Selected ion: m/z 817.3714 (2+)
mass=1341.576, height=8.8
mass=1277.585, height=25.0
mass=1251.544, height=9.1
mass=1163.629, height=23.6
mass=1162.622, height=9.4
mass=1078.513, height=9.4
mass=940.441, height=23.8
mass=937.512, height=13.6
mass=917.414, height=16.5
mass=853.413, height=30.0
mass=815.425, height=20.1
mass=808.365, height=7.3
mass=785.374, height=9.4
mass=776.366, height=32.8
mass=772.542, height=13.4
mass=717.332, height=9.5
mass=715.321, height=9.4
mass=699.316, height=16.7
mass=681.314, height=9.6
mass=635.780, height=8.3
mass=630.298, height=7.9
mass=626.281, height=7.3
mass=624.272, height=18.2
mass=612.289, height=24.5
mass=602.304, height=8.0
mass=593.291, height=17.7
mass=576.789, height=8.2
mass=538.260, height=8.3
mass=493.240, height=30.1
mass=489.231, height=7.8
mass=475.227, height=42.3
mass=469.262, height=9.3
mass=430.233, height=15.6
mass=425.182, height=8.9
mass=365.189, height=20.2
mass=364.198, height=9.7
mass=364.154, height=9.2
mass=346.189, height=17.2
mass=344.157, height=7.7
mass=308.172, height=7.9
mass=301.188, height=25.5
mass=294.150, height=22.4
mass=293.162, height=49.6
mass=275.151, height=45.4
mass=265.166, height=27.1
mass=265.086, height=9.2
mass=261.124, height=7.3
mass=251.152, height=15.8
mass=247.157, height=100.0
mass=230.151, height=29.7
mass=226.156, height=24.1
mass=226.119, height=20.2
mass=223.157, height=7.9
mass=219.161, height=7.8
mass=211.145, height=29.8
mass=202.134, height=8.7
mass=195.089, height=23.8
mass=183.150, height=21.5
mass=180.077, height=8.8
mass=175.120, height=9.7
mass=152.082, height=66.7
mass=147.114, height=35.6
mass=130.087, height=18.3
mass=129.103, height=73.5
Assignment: (+42.01)-HLAEHSPYYEAM(+15.99)K
Confidence: fairly confident, 85%
Calculated mass: 1632.7242 Da
Explained intensity: 63%
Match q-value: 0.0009
Taxon: Homo sapiens
Observed mass: 1632.728 Da
Residues whose order the peaks leave open: P7-Y8, Y9-E10
Fragment assignments: y1-H2O at 129.103, y1-NH3 at 130.087, y1 at 147.114, a1 at 152.082, b1 at 180.077, y2-CH4SO at 230.151, int PY at 261.124, a2 at 265.166, b2-H2O at 275.151, b2 at 293.162, y2 at 294.150, y3-CH4SO at 301.188, b3-H2O at 346.189, int YEA at 364.154, b3 at 364.198, y3 at 365.189, int AEHS at 425.182, y4-CH4SO at 430.233, b4-H2O at 475.227, b8^2 at 489.231, b4 at 493.240, a5 at 602.304, b5-H2O at 612.289, int PYYEA at 624.272, b10-H2O^2 at 626.281, b5 at 630.298, y10^2 at 635.780, b6-H2O at 699.316, b6 at 717.332, prec-CH4SO^2 at 785.374, prec-H2O^2 at 808.365, y7-CH4SO at 853.413, y7 at 917.414, y8-CH4SO at 940.441, b10-H2O at 1251.544, y11-CH4SO at 1277.585, y11 at 1341.576

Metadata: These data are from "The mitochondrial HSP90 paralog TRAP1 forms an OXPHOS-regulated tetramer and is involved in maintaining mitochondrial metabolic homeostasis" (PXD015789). Material from Homo sapiens was analysed. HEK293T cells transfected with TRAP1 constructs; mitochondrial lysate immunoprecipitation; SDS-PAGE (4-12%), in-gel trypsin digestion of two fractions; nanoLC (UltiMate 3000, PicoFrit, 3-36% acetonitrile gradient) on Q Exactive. Conditions of this sample: strain: HEK293T; material: mitochondrial lysate pull-down; treatment: bait: TRAP1 wild type. Proteins were digested with trypsin. Instrument: Q Exactive; fragmentation: HCD.